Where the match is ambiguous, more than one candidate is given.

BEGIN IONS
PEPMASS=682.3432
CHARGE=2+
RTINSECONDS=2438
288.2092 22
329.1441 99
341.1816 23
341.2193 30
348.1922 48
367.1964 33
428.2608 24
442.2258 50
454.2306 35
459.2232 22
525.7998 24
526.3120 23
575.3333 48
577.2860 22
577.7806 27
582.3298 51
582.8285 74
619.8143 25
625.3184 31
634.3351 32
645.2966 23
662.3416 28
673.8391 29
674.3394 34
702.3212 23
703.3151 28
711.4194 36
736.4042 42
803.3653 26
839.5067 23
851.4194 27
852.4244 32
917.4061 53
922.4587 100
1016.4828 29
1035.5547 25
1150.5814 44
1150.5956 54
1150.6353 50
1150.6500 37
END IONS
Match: NVDIADLQQYGK (almost certain, 99%)
Formula: C59H94N16O21; Backbone bonds with an ion: 7 of 11; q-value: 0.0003; Residues the ladder does not order: L7-Q9, Y10-K12
Assignments: 367.1964 is y3; 736.4042 is y6; 851.4194 is y7; 922.4587 is y8; 1035.5547 is y9; 1150.5814 is y10; 625.3184 is y11²⁺; 329.1441 is b3; 442.2258 is b4; 852.4244 is b8-NH3; 673.8391 is parent-NH3²⁺; 674.3394 is parent-NH3²⁺+i

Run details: This sample is of Phocaeicola dorei CL02T00C15 origin. Sample conditions: strain: CL02T00C15; medium: SAB+ broth. The enzyme used for digestion was trypsin. The measurements were made on timsTOF Pro.